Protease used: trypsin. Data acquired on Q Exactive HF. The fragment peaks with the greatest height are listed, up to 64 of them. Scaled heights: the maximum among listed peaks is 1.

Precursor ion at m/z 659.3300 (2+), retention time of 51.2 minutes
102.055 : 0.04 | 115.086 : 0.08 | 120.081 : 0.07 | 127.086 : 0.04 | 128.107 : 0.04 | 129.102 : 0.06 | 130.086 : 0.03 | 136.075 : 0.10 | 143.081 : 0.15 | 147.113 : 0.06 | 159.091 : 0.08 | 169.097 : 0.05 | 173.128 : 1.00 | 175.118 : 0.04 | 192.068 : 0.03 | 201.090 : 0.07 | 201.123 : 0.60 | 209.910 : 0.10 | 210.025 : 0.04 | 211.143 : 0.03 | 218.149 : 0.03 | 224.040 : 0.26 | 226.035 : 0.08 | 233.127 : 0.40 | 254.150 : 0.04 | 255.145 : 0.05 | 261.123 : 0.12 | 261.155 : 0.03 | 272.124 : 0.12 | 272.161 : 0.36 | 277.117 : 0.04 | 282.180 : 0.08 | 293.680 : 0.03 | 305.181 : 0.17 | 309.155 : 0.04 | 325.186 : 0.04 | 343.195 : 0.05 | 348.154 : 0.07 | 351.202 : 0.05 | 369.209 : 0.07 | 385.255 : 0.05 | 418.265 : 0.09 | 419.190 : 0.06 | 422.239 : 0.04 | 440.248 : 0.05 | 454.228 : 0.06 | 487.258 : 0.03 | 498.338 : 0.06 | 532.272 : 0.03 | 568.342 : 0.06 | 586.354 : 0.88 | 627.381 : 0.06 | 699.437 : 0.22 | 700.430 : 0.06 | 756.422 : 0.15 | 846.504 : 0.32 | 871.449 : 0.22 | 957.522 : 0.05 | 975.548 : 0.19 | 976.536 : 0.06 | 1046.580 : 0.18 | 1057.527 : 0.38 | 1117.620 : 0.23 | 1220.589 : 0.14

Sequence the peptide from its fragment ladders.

The precursor m/z of 659.3300 at charge 2+ translates to a neutral mass of 1316.645 Da.

y series from the C-terminal end, starting value H2O + H+ (19.018):
y1 175.118: +156.100 = R
y3 385.255: +210.137 = a gap that could be L/I + P
y4 498.338: +113.083 = L/I
y5 627.381: +129.043 = E
y6 756.422: +129.041 = E
y7 871.449: +115.027 = D
y8 1057.527: +186.078 = W
y9 1220.589: +163.062 = Y
Going from the last y ion to the whole peptide (MH+): 97.06 = P

Combined: PYWDEEL<210.137>R. These steps give only the mass of each gap. Read L as L or I.

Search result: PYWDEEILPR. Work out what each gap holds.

LP accounts for the 210.137 gap (calc. 210.137).
Calculated mass 1316.640 Da; observed 1316.645 Da.

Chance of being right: 99%
Fragment ions: 233.127 (a(2)), 1057.527 (y(8)), 871.449 (y(7)), 756.422 (y(6)), 1220.589 (y(9)), 261.123 (b(2)), 136.075 (Imm-Y), 159.091 (Imm-W), 627.381 (y(5)), 498.338 (y(4)), 385.255 (y(3)), 255.145 (y(2)-NH3), 175.118 (y(1)), 102.055 (Imm-E)